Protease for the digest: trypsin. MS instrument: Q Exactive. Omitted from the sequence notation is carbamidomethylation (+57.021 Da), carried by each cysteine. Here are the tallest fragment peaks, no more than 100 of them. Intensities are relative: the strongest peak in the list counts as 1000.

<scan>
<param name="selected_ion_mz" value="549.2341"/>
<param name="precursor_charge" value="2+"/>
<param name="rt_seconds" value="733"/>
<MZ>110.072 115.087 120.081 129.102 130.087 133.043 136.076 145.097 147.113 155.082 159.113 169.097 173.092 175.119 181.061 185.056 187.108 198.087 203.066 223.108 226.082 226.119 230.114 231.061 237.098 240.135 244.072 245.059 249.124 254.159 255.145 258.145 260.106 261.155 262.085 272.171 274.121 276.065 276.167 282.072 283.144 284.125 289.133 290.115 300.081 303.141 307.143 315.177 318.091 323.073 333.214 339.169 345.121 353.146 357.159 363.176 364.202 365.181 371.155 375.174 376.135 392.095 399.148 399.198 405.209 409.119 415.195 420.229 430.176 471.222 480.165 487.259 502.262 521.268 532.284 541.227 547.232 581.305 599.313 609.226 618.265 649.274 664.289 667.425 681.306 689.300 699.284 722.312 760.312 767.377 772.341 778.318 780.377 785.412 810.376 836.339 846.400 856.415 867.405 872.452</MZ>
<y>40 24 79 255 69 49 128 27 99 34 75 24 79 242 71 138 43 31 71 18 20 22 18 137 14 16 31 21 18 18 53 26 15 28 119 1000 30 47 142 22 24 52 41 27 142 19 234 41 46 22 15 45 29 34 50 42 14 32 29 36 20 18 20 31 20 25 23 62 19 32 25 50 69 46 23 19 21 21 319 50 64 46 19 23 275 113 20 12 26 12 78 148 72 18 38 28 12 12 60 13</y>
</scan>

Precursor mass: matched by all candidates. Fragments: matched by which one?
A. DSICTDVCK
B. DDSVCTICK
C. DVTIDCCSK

(B)

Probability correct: 0.99
Ions assigned:
y5	681.306
y1-H2O	129.102
y2	307.143
b3-H2O	300.081
b2	231.061
y1	147.113
y6	780.377
a2	203.066
y1-NH3	130.087
y3	420.229
y7	867.405
imm(C(cam))	133.043
b3	318.091
y4	521.268
y2-H2O	289.133
y2-NH3	290.115
b4-H2O	399.148
y5-NH3	664.289